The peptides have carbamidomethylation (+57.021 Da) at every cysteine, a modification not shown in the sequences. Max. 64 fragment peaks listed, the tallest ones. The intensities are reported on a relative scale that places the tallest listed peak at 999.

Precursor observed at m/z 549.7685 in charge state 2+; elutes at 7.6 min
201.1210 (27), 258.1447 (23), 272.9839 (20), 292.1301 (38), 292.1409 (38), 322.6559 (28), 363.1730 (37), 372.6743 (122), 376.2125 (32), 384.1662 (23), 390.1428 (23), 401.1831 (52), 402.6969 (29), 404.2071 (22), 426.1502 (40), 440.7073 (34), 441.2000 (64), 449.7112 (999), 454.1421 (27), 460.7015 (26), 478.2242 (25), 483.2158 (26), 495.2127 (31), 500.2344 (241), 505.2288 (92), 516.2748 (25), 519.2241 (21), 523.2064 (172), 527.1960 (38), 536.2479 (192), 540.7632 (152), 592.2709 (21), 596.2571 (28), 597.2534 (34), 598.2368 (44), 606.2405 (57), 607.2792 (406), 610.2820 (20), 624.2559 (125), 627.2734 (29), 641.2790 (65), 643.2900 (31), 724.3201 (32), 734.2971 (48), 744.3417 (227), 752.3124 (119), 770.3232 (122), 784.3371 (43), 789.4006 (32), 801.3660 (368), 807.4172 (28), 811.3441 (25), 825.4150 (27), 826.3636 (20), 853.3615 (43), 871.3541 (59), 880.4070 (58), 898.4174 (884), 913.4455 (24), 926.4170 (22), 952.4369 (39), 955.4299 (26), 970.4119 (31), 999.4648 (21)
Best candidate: VTPGHACTQK
ID confidence: almost certain
Also possible: none close
Mods: only the fixed ones; Formula: C45H75N15O15S; Matched intensity: 76%; Order taken from the database: T8-Q9
Interpreted peaks: 201.1210 b(2) | 258.1447 y(2)-NH3 | 292.1409 internal PGH | 363.1730 internal PGHA | 372.6743 y(6)++ | 376.2125 y(3) | 390.1428 internal CTQ | 401.1831 y(7)++ | 426.1502 internal GHAC | 440.7073 y(8)-H2O++ | 441.2000 y(8)-NH3++ | 449.7112 y(8)++ | 500.2344 y(9)++ | 519.2241 y(4)-NH3 | 523.2064 internal PGHAC | 536.2479 y(4) | 540.7632 precursor-H2O++ | 607.2792 y(5) | 624.2559 internal PGHACT | 744.3417 y(6) | 784.3371 y(7)-NH3 | 801.3660 y(7) | 880.4070 y(8)-H2O | 898.4174 y(8) | 952.4369 b(9) | 999.4648 y(9)

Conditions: Species of origin: Homo sapiens. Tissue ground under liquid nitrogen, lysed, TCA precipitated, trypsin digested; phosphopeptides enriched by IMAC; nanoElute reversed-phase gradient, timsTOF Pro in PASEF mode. Recorded for this sample: material: esophagogastric junction tissue. Digestion enzyme: trypsin.